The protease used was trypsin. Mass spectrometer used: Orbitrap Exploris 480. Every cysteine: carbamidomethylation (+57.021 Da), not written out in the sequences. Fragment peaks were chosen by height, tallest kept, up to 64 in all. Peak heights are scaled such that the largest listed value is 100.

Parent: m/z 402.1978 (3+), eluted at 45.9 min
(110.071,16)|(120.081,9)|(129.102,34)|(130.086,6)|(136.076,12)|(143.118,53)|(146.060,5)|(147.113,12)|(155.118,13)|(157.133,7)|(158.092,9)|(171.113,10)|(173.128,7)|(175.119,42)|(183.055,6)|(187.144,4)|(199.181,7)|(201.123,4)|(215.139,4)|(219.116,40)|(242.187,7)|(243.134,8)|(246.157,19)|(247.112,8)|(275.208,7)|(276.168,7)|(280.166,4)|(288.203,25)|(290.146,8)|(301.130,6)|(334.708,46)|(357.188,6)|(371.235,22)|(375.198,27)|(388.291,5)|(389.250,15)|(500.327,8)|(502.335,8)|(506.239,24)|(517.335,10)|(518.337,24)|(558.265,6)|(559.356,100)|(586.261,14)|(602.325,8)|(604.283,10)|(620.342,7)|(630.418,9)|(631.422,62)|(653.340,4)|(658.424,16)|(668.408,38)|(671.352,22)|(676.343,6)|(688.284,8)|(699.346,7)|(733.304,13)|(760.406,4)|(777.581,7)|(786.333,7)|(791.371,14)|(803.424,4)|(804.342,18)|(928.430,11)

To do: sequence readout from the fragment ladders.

The precursor, m/z 402.1978 with charge state 3+, has neutral mass 1203.572 Da.

y ladder, read from the C-terminal end, beginning with water plus a proton (19.018):
y1 175.119: +156.101 = R
y2 246.157: +71.038 = A
y3 375.198: +129.041 = E
y4 506.239: +131.041 = M
y6 676.343: +170.104 = a gap consistent with A + V, or G + L/I
y7 791.371: +115.028 = D
y8 928.430: +137.059 = H
Last y ion to whole peptide (MH+): 276.15 = a gap consistent with L/I + Y

From a start of one proton (1.007), the b ions read from the N-terminal end:
b? 586.261: +585.254 = an unresolved gap
b? 699.346: +113.085 = L/I

From b 586.261, y 676.343 and the neutral mass: 57.02 = G

Together the steps give (276.15 Da)HDGLMEAR, with each open stretch written as its mass. I and L are not distinguished.

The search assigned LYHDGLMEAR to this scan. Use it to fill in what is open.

276.15 = LY (calculated 276.147)
Total: 1203.571 Da calculated, 1203.572 Da from the precursor.

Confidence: 99%
Peak labels: 175.119 = y1, 246.157 = y2, 375.198 = y3, 506.239 = y4, 676.343 = y6, 791.371 = y7, 928.430 = y8, 586.261 = b5, 699.346 = b6, 158.092 = y1-NH3, 357.188 = y3-H2O, 558.265 = a5, 671.352 = a6, 110.071 = Imm-H, 136.076 = Imm-Y